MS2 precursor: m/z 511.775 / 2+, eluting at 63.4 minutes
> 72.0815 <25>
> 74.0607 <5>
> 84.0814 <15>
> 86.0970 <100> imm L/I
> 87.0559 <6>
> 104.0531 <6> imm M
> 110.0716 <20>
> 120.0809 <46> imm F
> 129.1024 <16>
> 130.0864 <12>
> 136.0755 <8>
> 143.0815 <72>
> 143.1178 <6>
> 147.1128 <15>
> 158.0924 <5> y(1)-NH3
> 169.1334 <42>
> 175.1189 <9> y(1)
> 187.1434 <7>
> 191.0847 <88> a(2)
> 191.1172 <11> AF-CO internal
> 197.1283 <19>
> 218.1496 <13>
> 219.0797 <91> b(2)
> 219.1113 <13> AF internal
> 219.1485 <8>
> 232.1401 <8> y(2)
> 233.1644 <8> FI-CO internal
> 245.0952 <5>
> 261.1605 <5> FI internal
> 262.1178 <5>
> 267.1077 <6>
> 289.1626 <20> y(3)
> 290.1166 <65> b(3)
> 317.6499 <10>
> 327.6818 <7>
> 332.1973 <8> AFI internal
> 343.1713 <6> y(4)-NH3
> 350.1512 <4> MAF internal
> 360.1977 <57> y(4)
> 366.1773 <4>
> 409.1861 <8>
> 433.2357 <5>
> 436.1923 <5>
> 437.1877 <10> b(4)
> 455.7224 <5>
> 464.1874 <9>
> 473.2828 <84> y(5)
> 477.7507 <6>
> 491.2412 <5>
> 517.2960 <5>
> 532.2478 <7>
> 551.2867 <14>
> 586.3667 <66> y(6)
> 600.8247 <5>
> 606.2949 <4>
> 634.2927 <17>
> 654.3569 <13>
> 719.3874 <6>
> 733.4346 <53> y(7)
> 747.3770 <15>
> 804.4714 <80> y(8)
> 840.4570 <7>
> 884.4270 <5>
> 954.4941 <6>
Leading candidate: SMAFILAGGR (0.99)
Explained intensity: 64%; Backbone bonds with an ion: 8 of 9; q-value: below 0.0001; Neutral mass: 1021.535 Da; Stretches of unproven order: S1-M2

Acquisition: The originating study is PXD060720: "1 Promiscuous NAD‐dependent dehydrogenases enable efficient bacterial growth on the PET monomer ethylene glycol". This one is from Paracoccus denitrificans SD1. Sample conditions: material: cells. Proteins were cut into peptides with trypsin. Instrument: Orbitrap Exploris 480, HCD.